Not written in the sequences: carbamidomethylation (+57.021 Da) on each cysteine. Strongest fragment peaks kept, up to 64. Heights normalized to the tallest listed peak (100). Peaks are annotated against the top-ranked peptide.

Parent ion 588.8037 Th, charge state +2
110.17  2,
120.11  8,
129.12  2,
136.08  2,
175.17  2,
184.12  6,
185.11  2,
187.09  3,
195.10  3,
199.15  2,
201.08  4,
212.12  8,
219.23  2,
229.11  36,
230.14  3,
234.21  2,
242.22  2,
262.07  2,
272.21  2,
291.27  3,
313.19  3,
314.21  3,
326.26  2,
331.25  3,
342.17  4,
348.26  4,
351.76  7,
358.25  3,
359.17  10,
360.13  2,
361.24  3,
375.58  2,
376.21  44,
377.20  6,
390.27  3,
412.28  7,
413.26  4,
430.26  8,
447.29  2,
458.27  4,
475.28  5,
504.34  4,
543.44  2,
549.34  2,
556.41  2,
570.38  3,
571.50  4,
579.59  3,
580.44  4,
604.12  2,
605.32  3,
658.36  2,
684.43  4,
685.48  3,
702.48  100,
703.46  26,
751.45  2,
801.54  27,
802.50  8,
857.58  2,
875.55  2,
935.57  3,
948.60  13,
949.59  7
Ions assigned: 605.32 y6
Rank 1: NNFVPTNVGSK (possible, 60%)

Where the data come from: Sample details: run type: standard. For these spectra the fragmentation method was HCD. Origin: chemical peptide synthesis.